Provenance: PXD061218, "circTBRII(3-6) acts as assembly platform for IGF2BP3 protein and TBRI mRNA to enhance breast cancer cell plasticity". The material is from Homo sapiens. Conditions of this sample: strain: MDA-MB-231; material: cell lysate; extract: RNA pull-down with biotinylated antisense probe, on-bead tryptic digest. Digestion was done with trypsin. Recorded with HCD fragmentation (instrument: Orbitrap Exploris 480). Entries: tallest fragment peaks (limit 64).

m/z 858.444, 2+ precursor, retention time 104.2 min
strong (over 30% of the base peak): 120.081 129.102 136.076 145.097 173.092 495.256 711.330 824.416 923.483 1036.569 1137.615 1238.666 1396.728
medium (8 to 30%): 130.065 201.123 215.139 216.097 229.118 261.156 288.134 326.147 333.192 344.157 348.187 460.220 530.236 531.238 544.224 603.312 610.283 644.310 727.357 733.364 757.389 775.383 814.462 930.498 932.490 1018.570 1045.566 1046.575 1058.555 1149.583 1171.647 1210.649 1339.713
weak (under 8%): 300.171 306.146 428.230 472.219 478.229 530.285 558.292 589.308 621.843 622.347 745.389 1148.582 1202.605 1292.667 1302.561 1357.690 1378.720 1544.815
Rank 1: TAFGTTTLVLTDFSNK
Confidence in the match: firm
Could also be: none in contention
Modified residues: none
Theoretical neutral mass: 1714.8778 Da
Explained intensity: 59%
Cleavages seen: 13 of 15
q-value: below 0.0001
Protein's organism: Homo sapiens
Measured neutral mass: 1714.873 Da
Peak annotations: 120.081: F immonium, 824.416: y7, 923.483: y8, 129.102: y1-H2O, 711.330: y6, 173.092: b2, 495.256: y4, 145.097: a2, 1238.666: y11, 1137.615: y10, 1036.569: y9, 1396.728: y13, 348.187: y3, 610.283: y5, 215.139: int(TL), 261.156: y2, 288.134: int(FGT-H2O), 1339.713: y12, 460.220: b5-H2O, 306.146: int(FGT), 1378.720: y13-H2O, 478.229: b5